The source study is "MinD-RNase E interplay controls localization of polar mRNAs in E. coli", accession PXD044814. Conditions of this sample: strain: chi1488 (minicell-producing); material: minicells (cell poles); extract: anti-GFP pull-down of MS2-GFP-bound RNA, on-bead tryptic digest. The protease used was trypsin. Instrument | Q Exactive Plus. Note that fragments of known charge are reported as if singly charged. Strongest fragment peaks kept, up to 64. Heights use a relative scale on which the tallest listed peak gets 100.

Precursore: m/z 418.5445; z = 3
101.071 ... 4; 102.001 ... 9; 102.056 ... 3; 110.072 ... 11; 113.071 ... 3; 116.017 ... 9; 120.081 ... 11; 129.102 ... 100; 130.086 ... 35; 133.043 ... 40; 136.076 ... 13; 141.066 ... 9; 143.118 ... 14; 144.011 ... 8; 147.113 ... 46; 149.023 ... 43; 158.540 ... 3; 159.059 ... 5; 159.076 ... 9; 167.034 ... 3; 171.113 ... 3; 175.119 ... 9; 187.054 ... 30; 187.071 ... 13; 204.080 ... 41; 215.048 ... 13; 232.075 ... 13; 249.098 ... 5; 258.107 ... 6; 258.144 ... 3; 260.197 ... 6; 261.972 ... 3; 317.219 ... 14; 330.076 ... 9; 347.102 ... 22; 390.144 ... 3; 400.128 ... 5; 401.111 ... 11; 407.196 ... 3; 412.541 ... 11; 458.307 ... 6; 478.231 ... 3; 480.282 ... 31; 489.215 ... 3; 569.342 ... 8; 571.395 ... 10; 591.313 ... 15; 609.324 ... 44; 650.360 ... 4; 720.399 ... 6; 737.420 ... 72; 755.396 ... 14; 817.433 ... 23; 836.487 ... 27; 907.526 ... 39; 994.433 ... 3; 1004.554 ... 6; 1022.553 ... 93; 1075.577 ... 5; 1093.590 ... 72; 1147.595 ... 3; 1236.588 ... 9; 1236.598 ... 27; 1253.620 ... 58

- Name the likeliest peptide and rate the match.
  {"C(+57.02)ADAVKEYGIK": "99%"}

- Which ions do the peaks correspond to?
  147.113 (y1) | 260.197 (y2) | 317.219 (y3) | 480.282 (y4) | 609.324 (y5) | 737.420 (y6) | 836.487 (y7) | 907.526 (y8) | 1022.553 (y9) | 1093.590 (y10) | 232.075 (b2) | 347.102 (b3) | 994.433 (b9) | 129.102 (y1-H2O) | 130.086 (y1-NH3) | 591.313 (y5-H2O) | 720.399 (y6-NH3) | 1075.577 (y10-H2O) | 400.128 (b4-H2O) | 133.043 (a1) | 204.080 (a2) | 412.541 (precursor-H2O+++) | 1253.620 (precursor) | 143.118 (int. AV-CO) | 159.076 (int. AD-CO) | 171.113 (int. AV) | 187.071 (int. AD) | 258.107 (int. ADA) | 258.144 (int. KE) | 478.231 (int. KEYG) | 102.056 (imm E) | 136.076 (imm Y)

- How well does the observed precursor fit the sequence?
  The error is -0.4 ppm relative to the theoretical m/z of 418.5447.

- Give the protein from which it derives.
  Small ribosomal subunit protein uS11 (rpsK, P0A7S1), residues 70 to 80.

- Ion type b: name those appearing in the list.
  b2, b3 and b9.

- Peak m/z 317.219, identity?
  m/z 317.219 is identified as y3, representing the last 3 residues (GIK), charge 1+.